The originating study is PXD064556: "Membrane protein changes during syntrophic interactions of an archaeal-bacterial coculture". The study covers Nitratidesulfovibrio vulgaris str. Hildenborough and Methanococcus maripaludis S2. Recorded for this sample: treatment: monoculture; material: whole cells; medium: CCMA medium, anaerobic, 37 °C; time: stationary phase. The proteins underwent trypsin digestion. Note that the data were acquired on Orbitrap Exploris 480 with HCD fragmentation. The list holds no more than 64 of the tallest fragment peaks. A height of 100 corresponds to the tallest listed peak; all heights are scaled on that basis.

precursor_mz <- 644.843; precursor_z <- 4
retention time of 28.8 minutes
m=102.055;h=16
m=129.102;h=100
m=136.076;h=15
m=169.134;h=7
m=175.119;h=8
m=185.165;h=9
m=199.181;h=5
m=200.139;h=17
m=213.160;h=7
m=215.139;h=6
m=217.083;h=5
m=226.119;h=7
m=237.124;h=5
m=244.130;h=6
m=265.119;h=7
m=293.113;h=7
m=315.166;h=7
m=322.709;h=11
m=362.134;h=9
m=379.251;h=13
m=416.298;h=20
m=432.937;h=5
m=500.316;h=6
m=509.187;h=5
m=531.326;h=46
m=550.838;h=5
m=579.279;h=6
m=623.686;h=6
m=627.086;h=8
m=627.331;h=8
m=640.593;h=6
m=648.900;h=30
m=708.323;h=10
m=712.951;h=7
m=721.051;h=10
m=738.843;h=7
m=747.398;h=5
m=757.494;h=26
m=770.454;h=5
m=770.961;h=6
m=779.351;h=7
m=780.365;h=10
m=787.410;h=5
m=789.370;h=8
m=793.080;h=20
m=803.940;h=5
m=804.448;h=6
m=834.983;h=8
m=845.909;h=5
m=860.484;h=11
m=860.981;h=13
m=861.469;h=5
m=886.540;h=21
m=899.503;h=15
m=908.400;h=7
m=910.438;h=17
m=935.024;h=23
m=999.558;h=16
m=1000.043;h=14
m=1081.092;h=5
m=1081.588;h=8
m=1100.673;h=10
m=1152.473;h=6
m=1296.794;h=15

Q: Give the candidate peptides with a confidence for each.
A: AKDTYEAEEDKPVTLEIIDKIR (99%)

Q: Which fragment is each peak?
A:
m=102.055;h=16 immonium E
m=129.102;h=100 n/a
m=136.076;h=15 immonium Y
m=169.134;h=7 n/a
m=175.119;h=8 y1
m=185.165;h=9 n/a
m=199.181;h=5 n/a
m=200.139;h=17 b2
m=213.160;h=7 n/a
m=215.139;h=6 internal TL
m=217.083;h=5 internal DT
m=226.119;h=7 n/a
m=237.124;h=5 internal TY-CO
m=244.130;h=6 internal KD
m=265.119;h=7 internal TY
m=293.113;h=7 internal YE
m=315.166;h=7 b3
m=322.709;h=11 y5 2+
m=362.134;h=9 n/a
m=379.251;h=13 y6 2+
m=416.298;h=20 y3
m=432.937;h=5 y11 3+
m=500.316;h=6 y8 2+
m=509.187;h=5 internal DTYE
m=531.326;h=46 y4
m=550.838;h=5 y9 2+
m=579.279;h=6 b5
m=623.686;h=6 y16 3+
m=627.086;h=8 y21 4+
m=627.331;h=8 n/a
m=640.593;h=6 prec-NH3 4+
m=648.900;h=30 y11 2+
m=708.323;h=10 b6
m=712.951;h=7 y12 2+
m=721.051;h=10 y18 3+
m=738.843;h=7 b13 2+
m=747.398;h=5 n/a
m=757.494;h=26 y6
m=770.454;h=5 y13 2+
m=770.961;h=6 y13 2+ iso1
m=779.351;h=7 b7
m=780.365;h=10 b14-H2O 2+
m=787.410;h=5 n/a
m=789.370;h=8 b14 2+
m=793.080;h=20 y20 3+
m=803.940;h=5 n/a
m=804.448;h=6 n/a
m=834.983;h=8 y14 2+
m=845.909;h=5 b15 2+
m=860.484;h=11 n/a
m=860.981;h=13 n/a
m=861.469;h=5 n/a
m=886.540;h=21 y7
m=899.503;h=15 y15 2+
m=908.400;h=7 b8
m=910.438;h=17 b16 2+
m=935.024;h=23 y16 2+
m=999.558;h=16 n/a
m=1000.043;h=14 n/a
m=1081.092;h=5 n/a
m=1081.588;h=8 n/a
m=1100.673;h=10 y9
m=1152.473;h=6 b10
m=1296.794;h=15 y11